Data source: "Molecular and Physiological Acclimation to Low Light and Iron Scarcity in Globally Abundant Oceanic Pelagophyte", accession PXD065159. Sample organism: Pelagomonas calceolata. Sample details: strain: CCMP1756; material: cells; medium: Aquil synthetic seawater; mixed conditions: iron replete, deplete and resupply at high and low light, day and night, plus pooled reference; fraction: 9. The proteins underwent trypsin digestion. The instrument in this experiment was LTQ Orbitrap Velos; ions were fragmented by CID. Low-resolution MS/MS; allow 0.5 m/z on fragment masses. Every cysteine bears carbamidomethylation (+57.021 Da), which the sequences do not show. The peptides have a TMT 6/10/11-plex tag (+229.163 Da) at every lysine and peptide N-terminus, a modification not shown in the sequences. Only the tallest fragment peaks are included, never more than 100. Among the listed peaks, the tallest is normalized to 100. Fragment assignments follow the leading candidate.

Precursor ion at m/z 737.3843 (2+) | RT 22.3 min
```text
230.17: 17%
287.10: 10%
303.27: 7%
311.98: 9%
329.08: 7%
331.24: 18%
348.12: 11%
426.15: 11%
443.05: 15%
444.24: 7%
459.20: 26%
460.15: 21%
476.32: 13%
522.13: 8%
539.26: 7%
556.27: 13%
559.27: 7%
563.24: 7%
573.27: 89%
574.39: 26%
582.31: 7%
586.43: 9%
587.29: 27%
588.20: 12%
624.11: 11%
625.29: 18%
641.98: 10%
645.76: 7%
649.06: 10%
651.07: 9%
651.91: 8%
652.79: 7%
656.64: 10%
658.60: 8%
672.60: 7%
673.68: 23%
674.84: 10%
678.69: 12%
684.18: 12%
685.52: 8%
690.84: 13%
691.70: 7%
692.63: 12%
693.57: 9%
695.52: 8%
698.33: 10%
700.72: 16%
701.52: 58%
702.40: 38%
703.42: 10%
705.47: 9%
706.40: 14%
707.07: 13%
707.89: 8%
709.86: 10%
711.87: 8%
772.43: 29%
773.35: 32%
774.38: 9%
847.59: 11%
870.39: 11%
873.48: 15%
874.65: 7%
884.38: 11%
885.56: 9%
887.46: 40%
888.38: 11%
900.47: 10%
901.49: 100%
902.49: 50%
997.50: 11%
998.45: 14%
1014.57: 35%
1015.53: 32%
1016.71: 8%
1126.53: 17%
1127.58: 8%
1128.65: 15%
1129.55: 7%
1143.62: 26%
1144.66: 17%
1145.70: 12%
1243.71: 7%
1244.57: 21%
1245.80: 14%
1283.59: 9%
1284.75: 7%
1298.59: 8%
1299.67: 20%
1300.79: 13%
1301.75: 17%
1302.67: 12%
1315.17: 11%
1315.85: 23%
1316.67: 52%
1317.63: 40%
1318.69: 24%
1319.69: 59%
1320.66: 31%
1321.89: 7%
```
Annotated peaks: 573.27 (y5), 702.40 (y6 +E), 773.35 (y7 +A), 887.46 (y8 +N), 1015.53 (y9 +Q), 1143.62 (y10 +Q), 331.24 (b1 +T), 459.20 (b2 +Q), 587.29 (b3 +Q), 701.52 (b4 +N), 772.43 (b5 +A), 901.49 (b6 +E), 1014.57 (b7 +L), 1128.65 (b8 +N), 1299.67 (b10 +NG), 329.08 (y3-NH3), 556.27 (y5-NH3), 870.39 (y8-NH3), 998.45 (y9-NH3), 1126.53 (y10-NH3), 303.27 (a1), 559.27 (a3), 873.48 (a6), 997.50 (b7-NH3 or y9-H2O), 574.39 (y5 isotope), 588.20 (b3 isotope), 703.42 (y6 isotope), 774.38 (y7 isotope), 888.38 (y8 isotope), 902.49 (b6 isotope), 1016.71 (y9 isotope), 1127.58 (y10-NH3 isotope), 1129.55 (b8 isotope), 1144.66 (y10 isotope), 1300.79 (b10 isotope)
Possible sequences: {"TQQNAELNNGR": "99%"}
Modifications: only the fixed ones; Elemental formula: C56[13C]4H101N20[15N]O22; Monoisotopic mass: 1472.7535 Da; Bonds covered: 9 of 10; Residues the ladder does not order: N9-G10